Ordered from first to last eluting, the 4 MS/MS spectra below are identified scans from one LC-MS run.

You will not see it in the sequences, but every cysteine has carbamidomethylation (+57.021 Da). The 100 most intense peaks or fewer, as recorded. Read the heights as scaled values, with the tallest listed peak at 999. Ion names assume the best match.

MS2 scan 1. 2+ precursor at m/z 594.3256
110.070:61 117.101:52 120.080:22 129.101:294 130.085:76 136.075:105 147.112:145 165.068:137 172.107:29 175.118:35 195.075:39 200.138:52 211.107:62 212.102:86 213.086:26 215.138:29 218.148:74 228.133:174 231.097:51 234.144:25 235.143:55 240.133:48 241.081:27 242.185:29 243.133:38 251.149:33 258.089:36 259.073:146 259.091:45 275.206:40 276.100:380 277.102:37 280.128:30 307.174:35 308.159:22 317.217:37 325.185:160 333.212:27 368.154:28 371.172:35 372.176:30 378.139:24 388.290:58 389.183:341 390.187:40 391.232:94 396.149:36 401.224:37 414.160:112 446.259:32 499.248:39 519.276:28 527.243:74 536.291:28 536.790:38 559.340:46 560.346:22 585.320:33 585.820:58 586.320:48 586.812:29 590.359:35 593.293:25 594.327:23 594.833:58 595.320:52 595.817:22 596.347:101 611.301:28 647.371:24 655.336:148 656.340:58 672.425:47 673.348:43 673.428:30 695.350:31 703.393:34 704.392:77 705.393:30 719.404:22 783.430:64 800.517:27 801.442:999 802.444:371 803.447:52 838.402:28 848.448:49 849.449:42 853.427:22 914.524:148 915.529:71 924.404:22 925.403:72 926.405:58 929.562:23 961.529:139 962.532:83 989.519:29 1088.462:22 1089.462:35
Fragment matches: 147.112 is y1, 218.148 is y2, 317.217 is y3, 446.259 is y4, 559.340 is y5, 672.425 is y6, 800.517 is y7, 929.562 is y8, 259.091 is b2, 129.101 is y1-H2O, 130.085 is y1-NH3, 200.138 is y2-H2O, 241.081 is b2-H2O, 611.301 is b5-H2O, 853.427 is b7-H2O, 231.097 is a2, 585.320 is p-H2O++, 594.327 is p++, 560.346 is y5 M+1, 673.428 is y6 M+1
Interpretation: EEEKLIEVAK
Assignment confidence: 0.90
Molecular formula: C52H90N12O19
Calculated mass: 1186.6445 Da
Share of listed intensity explained: 15%
Termini: one end was not made by the enzyme

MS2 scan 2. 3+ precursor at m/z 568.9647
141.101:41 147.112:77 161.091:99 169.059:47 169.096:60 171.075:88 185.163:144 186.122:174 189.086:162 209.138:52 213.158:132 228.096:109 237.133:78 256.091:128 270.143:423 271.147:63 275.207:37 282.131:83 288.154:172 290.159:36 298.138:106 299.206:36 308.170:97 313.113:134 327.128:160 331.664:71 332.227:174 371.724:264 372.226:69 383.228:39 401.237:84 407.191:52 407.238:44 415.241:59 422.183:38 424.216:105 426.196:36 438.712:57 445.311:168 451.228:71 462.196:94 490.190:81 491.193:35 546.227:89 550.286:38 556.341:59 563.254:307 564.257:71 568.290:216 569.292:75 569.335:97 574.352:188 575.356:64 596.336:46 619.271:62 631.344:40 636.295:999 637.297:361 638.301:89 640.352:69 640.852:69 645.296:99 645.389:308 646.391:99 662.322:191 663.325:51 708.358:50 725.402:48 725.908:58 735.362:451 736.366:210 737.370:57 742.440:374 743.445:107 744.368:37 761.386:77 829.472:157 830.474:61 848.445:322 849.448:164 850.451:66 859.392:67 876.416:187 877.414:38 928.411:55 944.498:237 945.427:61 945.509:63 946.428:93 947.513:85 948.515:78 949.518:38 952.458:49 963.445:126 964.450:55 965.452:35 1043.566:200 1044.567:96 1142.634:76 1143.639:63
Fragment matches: 147.112 is y1, 275.207 is y2, 332.227 is y3, 445.311 is y4, 574.352 is y5, 645.389 is y6, 742.440 is y7, 371.724 is y7++, 829.472 is y8, 415.241 is y8++, 944.498 is y9, 1043.566 is y10, 1142.634 is y11, 640.352 is y12++, 725.402 is y14++, 256.091 is b2, 313.113 is b3, 426.196 is b4, 563.254 is b5, 282.131 is b5++, 662.322 is b6, 331.664 is b6++, 761.386 is b7, 876.416 is b8, 438.712 is b8++, 963.445 is b9, 556.341 is y5-H2O, 631.344 is y12-H2O++, 546.227 is b5-NH3, 645.296 is b6-NH3, 744.368 is b7-NH3, 859.392 is b8-NH3, 946.428 is b9-NH3, 228.096 is a2, 141.101 is PA-CO internal, 169.096 is PA internal, 186.122 is GK internal, 209.138 is HV-CO internal, 237.133 is HV internal, 298.138 is PAE internal, 299.206 is IGK internal, 308.170 is GIH internal, 407.238 is GIHV internal, 451.228 is HVVD internal, 596.336 is PAEIGK internal, 372.226 is y7++ M+1, 564.257 is b5 M+1, 575.356 is y5 M+1, 640.852 is y12++ M+1, 646.391 is y6 M+1, 663.325 is b6 M+1, 725.908 is y14++ M+1, 743.445 is y7 M+1, 830.474 is y8 M+1, 877.414 is b8 M+1, 945.509 is y9 M+1, 964.450 is b9 M+1, 965.452 is b9 M+2, 1044.567 is y10 M+1, 1143.639 is y11 M+1
Interpretation: [Delta:H(2)C(2)]-DNGIHVVDSPAEIGKK
Assignment confidence: 0.85
Competing matches: none of these [0.15]
Calculated mass: 1703.8842 Da
Share of listed intensity explained: 52%

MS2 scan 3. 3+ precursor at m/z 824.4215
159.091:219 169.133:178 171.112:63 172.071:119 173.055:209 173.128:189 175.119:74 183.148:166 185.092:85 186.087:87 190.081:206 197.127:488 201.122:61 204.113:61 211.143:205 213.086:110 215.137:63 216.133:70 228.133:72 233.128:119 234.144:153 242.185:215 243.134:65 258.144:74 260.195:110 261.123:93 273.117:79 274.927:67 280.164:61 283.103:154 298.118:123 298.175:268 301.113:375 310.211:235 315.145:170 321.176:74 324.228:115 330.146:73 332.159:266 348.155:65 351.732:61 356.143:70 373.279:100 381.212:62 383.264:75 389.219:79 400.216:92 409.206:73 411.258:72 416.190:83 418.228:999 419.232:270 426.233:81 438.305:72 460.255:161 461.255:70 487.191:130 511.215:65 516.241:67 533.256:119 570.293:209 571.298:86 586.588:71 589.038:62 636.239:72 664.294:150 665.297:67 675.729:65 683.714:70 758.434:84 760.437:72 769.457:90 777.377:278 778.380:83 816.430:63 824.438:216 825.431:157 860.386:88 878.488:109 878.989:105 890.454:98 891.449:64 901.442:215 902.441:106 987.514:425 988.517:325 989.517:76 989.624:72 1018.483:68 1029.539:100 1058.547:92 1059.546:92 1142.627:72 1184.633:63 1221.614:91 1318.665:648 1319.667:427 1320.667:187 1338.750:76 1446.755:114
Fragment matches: 234.144 is y2, 321.176 is y3, 418.228 is y4, 533.256 is y5, 664.294 is y6, 777.377 is y7, 890.454 is y8, 987.514 is y9, 1058.547 is y10, 1221.614 is y11, 1318.665 is y12, 1446.755 is y13, 878.488 is y16++, 173.055 is b2, 301.113 is b3, 487.191 is b4, 216.133 is y2-H2O, 400.216 is y4-H2O, 283.103 is b3-H2O, 273.117 is a3, 280.164 is TPV-H2O internal, 298.175 is TPV internal, 310.211 is PVI internal, 324.228 is PIL internal, 332.159 is PYA internal, 389.219 is KPY internal, 411.258 is TPVI internal, 416.190 is WQT internal, 426.233 is QTPV internal, 438.305 is PVIK internal, 460.255 is KPYA internal, 570.293 is PILMD internal, 159.091 is W immonium, 419.232 is y4 M+1, 461.255 is KPYA internal M+1, 571.298 is PILMD internal M+1, 665.297 is y6 M+1, 778.380 is y7 M+1, 878.989 is y16++ M+1, 988.517 is y9 M+1, 989.517 is y9 M+2, 1059.546 is y10 M+1, 1319.667 is y12 M+1, 1320.667 is y12 M+2
Interpretation: N[Deamidated]GQWQTPVIKPYAPILMDPSSK
Assignment confidence: 0.95
Molecular formula: C113H175N27O33S
Calculated mass: 2470.2566 Da
Share of listed intensity explained: 58%

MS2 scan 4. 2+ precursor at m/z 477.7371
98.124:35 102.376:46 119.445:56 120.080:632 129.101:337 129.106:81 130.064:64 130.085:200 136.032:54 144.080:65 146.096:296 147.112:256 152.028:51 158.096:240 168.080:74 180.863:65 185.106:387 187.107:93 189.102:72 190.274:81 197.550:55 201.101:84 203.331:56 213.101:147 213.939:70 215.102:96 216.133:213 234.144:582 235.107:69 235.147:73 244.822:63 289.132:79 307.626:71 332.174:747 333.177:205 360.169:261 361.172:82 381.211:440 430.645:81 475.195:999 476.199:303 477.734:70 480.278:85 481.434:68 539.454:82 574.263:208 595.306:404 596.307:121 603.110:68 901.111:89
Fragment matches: 147.112 is y1, 234.144 is y2, 381.211 is y3, 480.278 is y4, 595.306 is y5, 360.169 is b2, 475.195 is b3, 574.263 is b4, 129.101 is y1-H2O, 130.085 is y1-NH3, 216.133 is y2-H2O, 146.096 is a1, 332.174 is a2, 477.734 is p++, 187.107 is DV-CO internal, 215.102 is DV internal, 235.107 is FS internal, 120.080 is F immonium, 235.147 is y2 M+1, 333.177 is a2 M+1, 361.172 is b2 M+1, 476.199 is b3 M+1, 596.307 is y5 M+1
Interpretation: [Delta:H(2)C(2)]-FWDVFSK
Assignment confidence: 0.85
Competing matches: none of these [0.15]
Calculated mass: 953.4647 Da
Share of listed intensity explained: 74%

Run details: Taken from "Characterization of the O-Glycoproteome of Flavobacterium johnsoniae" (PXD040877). Derived from Flavobacterium johnsoniae UW101. Experimental condition: strain: UW101; material: soluble fraction; extract: SDS-PAGE gel bands, trypsin digest. For digestion, trypsin was used. Spectra were acquired on Orbitrap Fusion Lumos.